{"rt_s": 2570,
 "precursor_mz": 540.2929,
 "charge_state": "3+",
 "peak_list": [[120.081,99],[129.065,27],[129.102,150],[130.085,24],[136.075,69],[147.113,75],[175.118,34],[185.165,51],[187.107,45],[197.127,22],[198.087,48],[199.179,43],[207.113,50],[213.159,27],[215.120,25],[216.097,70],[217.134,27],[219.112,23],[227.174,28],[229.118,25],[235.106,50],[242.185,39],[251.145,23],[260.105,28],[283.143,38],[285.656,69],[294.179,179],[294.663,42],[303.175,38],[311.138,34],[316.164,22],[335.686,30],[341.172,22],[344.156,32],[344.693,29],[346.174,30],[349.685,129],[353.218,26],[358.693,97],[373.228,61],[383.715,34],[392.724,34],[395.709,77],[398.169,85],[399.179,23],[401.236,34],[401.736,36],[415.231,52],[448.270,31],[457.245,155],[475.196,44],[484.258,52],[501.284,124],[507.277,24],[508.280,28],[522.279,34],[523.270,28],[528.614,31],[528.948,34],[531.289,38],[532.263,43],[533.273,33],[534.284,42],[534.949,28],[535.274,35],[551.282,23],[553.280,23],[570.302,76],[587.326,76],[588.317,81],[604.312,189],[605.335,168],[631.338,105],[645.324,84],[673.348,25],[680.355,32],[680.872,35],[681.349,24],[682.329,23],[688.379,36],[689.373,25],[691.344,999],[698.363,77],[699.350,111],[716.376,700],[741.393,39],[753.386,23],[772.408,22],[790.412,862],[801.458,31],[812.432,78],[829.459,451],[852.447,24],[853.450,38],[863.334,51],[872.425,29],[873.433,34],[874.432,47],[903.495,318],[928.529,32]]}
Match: KIMQSQIVSFYFK (confident)
Monoisotopic mass: 1617.8589 Da
Error: -1.2 ppm
Share of listed intensity explained: 78%
Bonds covered: 11 of 12
Precursor neutral mass: 1617.857 Da
Stretches of unproven order: K1-I2
Fragment ions: 691.344 -> y5, 790.412 -> y6, 716.376 -> b6, 829.459 -> b7, 903.495 -> y7, 604.312 -> y4, 294.179 -> y2, 457.245 -> y3, 129.102 -> y1-H2O, 349.685 -> b6-H2O++, 501.284 -> b4, 699.350 -> b6-NH3, 120.081 -> imm F, 358.693 -> b6++, 398.169 -> int. SFY, 588.317 -> b5, 812.432 -> b7-NH3, 698.363 -> b6-H2O, 395.709 -> y6++, 570.302 -> b5-H2O, 147.113 -> y1, 216.097 -> int. QS, 136.075 -> imm Y, 285.656 -> b5-H2O++, 373.228 -> b3, 484.258 -> b4-NH3, 415.231 -> b7++, 185.165 -> int. IV-CO, 207.113 -> int. SF-CO, 235.106 -> int. SF, 198.087 -> int. QS-H2O, 187.107 -> int. VS, 475.196 -> int. MQSQ, 534.284 -> precursor-H2O+++, 294.663 -> b5++, 242.185 -> b2, 283.143 -> int. FY-CO, 688.379 -> a6, 311.138 -> int. FY, 928.529 -> b8, 344.156 -> int. QSQ, 801.458 -> a7, 346.174 -> y5++, 260.105 -> int. MQ, 508.280 -> b9++, 213.159 -> int. IV, 130.085 -> y1-NH3, 507.277 -> y8-H2O++, 551.282 -> y9-NH3++, 251.145 -> b4++, 772.408 -> y6-H2O

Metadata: Fragmentation was carried out by HCD. These are synthetic peptides, not a digest.